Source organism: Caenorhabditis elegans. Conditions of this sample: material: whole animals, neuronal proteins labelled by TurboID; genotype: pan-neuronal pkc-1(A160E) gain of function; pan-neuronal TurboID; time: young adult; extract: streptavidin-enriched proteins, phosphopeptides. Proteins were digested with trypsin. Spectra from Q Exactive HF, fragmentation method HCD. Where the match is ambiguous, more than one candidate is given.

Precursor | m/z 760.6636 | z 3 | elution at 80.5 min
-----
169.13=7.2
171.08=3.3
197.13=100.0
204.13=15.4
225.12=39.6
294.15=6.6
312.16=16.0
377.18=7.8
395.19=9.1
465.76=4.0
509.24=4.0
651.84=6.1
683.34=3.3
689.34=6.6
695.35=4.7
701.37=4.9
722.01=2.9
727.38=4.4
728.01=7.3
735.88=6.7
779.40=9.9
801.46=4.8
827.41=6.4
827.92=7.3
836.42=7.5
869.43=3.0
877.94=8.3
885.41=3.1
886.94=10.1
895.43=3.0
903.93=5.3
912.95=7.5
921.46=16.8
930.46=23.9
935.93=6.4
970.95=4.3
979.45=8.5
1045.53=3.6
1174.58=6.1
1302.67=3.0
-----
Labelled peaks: 204.13 is y2; 225.12 is b2-H3PO4; 312.16 is b3-H3PO4; 465.76 is y8(2+); 651.84 is y11(2+); 701.37 is y12(2+); 728.01 is p-H3PO4(3+); 735.88 is y13-H3PO4(2+); 779.40 is y14-H3PO4(2+); 801.46 is y7; 836.42 is y15-H3PO4(2+); 885.41 is y15(2+); 886.94 is y16-H3PO4(2+); 930.46 is y17-H3PO4(2+); 935.93 is y16(2+); 970.95 is y17-NH3(2+); 979.45 is y17(2+); 1045.53 is y9; 1174.58 is y10; 1302.67 is y11
Top hit: [+42.0106]-S[+79.9663]LSTNSS[+79.9663]VKEDEAQRIEGK (85%) / [+42.0106]-S[+79.9663]LSTNS[+79.9663]SVKEDEAQRIEGK (10%)
PTMs: acetylation on the N-terminus, phosphorylation on S1 and phosphorylation on S7
Molecular formula: C86H148N26O42P2
Calculated monoisotopic mass: 2278.9720 Da
Precursor mass error: -1.3 ppm
Share of listed intensity explained: 47%
Backbone bonds with an ion: 10 of 18
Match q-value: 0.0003
From protein: Protein kinase C-like 2 (pkc-2, P90980)